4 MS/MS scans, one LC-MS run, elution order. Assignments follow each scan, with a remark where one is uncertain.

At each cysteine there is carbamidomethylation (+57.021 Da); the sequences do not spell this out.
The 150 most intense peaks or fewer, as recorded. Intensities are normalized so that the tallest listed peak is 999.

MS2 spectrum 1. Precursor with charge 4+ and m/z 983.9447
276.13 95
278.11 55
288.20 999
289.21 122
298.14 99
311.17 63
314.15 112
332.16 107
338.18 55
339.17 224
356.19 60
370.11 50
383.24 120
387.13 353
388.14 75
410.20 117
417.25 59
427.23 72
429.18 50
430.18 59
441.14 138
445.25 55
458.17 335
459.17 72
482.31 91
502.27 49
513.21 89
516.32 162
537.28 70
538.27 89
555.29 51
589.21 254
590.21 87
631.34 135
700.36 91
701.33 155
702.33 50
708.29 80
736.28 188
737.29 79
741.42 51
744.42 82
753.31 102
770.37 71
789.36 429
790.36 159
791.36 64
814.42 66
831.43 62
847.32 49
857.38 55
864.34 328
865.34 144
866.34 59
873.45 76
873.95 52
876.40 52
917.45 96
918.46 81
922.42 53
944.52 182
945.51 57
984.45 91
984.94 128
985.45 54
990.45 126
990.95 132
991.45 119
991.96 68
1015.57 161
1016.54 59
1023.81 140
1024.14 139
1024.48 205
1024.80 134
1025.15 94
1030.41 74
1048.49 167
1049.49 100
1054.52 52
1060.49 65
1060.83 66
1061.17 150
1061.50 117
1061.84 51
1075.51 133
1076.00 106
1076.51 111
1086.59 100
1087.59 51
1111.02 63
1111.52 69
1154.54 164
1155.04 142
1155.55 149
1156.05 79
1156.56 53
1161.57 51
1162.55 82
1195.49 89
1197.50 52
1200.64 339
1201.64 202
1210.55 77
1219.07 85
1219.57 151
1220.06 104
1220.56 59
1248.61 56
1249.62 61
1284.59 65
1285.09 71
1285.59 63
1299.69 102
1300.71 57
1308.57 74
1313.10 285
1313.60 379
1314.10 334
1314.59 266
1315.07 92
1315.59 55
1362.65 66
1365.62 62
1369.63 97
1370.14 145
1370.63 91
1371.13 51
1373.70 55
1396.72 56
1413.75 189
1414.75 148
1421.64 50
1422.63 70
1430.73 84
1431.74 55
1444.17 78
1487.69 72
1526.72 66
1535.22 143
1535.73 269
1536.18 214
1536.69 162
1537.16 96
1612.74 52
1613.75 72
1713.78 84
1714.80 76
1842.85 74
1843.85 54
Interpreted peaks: y2 288.20, y4 516.32, y8 1048.49, y9 1161.57, y10 1248.61, y11 1362.65, y13 1612.74, y14 1713.78, y15 1842.85, y16++ 990.45, y18++ 1075.51, y19++ 1111.02, y20++ 1154.54, y21++ 1219.07, y22++ 1284.59, y23++ 1313.10, y24++ 1369.63, y27++ 1535.22, y27+++ 1023.81, b3 387.13, b4 458.17, b5 589.21, b6 736.28, b7 864.34, b10 1195.49, b11 1308.57, b12 1365.62, y21-NH3++ 1210.55, y27-NH3++ 1526.72, b7-NH3 847.32, b9-H2O 1030.41, a4 430.18, a6 708.29, internal FQ 276.13, internal YN 278.11, internal PEA 298.14, internal PSF-H2O 314.15, internal PSF 332.16, internal PEAM 429.18, internal PSFL 445.25, internal PSFLG 502.27, y2 isotope 289.21, b3 isotope 388.14, b4 isotope 459.17, b6 isotope 737.29, b7 isotope 865.34, b7 2nd isotope 866.34, y16++ isotope 990.95, y16++ 2nd isotope 991.45, y16++ 3rd isotope 991.96, y27+++ isotope 1024.14, y27+++ 2nd isotope 1024.48, y27+++ 3rd isotope 1024.80, y8 isotope 1049.49, y18++ isotope 1076.00, y18++ 2nd isotope 1076.51, y19++ isotope 1111.52, y20++ isotope 1155.04, y20++ 2nd isotope 1155.55, y20++ 3rd isotope 1156.05, y21++ isotope 1219.57, y21++ 2nd isotope 1220.06, y21++ 3rd isotope 1220.56, y10 isotope 1249.62, y22++ isotope 1285.09, y22++ 2nd isotope 1285.59, y23++ isotope 1313.60, y23++ 2nd isotope 1314.10, y23++ 3rd isotope 1314.59, y24++ isotope 1370.14, y27++ isotope 1535.73, y13 isotope 1613.75, y14 isotope 1714.80, y15 isotope 1843.85
Likeliest peptide: CPEAMFQPSFLGMESAGIHETSYNSIM(ox)KCD(-h2o)IDIR
Match confidence: leaning, 65%
Lower-ranked matches: something else (doubtful, 35%)

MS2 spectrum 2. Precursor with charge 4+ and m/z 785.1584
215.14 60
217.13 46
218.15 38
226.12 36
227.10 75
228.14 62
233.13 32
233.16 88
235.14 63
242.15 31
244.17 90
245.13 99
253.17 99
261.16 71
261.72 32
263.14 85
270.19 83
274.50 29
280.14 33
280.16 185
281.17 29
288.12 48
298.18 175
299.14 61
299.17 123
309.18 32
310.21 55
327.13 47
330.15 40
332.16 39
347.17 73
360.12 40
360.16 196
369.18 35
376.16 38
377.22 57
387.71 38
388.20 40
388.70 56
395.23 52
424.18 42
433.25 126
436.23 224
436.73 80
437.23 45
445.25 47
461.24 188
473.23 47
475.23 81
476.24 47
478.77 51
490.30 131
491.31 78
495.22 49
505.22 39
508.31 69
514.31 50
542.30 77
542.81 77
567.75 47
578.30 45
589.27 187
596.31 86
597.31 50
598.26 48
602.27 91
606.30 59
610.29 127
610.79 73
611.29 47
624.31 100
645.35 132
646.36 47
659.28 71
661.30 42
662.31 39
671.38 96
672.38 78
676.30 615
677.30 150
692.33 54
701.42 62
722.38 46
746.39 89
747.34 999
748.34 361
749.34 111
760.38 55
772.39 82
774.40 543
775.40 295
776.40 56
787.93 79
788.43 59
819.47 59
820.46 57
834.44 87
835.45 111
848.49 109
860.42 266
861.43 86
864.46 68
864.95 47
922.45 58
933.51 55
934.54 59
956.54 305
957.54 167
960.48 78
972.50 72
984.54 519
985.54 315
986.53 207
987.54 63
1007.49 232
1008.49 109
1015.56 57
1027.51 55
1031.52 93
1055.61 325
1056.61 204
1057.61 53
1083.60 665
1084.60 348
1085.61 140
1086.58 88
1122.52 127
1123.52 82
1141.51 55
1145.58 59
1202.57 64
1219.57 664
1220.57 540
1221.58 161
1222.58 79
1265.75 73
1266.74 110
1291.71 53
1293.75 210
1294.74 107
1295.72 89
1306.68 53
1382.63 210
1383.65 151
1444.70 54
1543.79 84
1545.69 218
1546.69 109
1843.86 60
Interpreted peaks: y3 347.17, y4 475.23, y5 589.27, y6 676.30, y7 747.34, y8 860.42, y9 1007.49, y10 1122.52, y11 1219.57, y11++ 610.29, y12 1382.63, y13 1545.69, b2 270.19, b4 514.31, b5 645.35, b6 774.40, b6++ 387.71, b7++ 436.23, b8 984.54, b9 1083.60, b9++ 542.30, b11 1293.75, y3-NH3 330.15, y6-NH3 659.28, b2-NH3 253.17, a8 956.54, a9 1055.61, a11 1265.75, internal PF-CO 217.13, internal EP 227.10, internal FI-CO 233.16, internal PF 245.13, internal FI 261.16, internal LPS-H2O 280.16, internal LPS 298.18, internal YY-CO 299.14, internal PIV 310.21, internal YY 327.13, internal PDF 360.16, internal PLPS 395.23, internal PSIY 461.24, internal PLPSI 508.31, internal PFMEP 602.27, internal PSIYY 624.31, internal PLPSIY 671.38, internal LPS-H2O isotope 281.17, b7++ isotope 436.73, b7++ 2nd isotope 437.23, b9++ isotope 542.81, b5 isotope 646.36, internal PLPSIY isotope 672.38, y6 isotope 677.30, y7 isotope 748.34, y7 2nd isotope 749.34, b6 isotope 775.40, y8 isotope 861.43, a8 isotope 957.54, b8 isotope 985.54, y9 isotope 1008.49, a9 isotope 1056.61, a9 2nd isotope 1057.61, b9 isotope 1084.60, b9 2nd isotope 1085.61, y10 isotope 1123.52, y11 isotope 1220.57, y11 2nd isotope 1221.58, y11 3rd isotope 1222.58, a11 isotope 1266.74, y13 isotope 1546.69
Likeliest peptide: LRPFMEPIVPLPSIYYPDFIASNQGDR picked at isotope +2
Match confidence: confident, 99%
Lower-ranked matches: n/a

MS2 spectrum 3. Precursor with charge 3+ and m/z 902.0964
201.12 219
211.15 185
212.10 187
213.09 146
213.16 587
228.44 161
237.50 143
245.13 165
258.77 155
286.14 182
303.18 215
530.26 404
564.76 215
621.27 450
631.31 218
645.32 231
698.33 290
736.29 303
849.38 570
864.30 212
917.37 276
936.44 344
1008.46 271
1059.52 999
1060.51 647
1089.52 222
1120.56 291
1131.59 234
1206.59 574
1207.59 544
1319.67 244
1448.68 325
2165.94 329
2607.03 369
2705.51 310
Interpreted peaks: y5 621.27, y6 736.29, y7 849.38, y9 1059.52, y9++ 530.26, y10 1206.59, y11 1319.67, b2 213.16, internal PL 211.15, internal FP 245.13, internal LDG 286.14, y10 isotope 1207.59
Likeliest peptide: LVDGCYSFWQGAIFPLLDGEMER picked at isotope +1
Match confidence: fairly confident, 90%
Lower-ranked matches: n/a

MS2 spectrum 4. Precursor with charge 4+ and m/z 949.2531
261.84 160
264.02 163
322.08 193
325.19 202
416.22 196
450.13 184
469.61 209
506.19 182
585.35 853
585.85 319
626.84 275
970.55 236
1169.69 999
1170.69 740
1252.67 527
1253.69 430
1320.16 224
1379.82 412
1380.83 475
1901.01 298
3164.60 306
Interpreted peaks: y11 1169.69, y11++ 585.35, y13 1379.82, b4 416.22, b9 970.55, internal PVQ 325.19, y11 isotope 1170.69, y13 isotope 1380.83
Likeliest peptide: LSNTLNTLLVDLGLDDDEGTNAEPIPVQNVTASILK picked at isotope +1
Match confidence: tentative, 55%
Lower-ranked matches: something else (tentative, 45%)

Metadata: Proteins were proteolysed with trypsin. Fragmentation mode: HCD.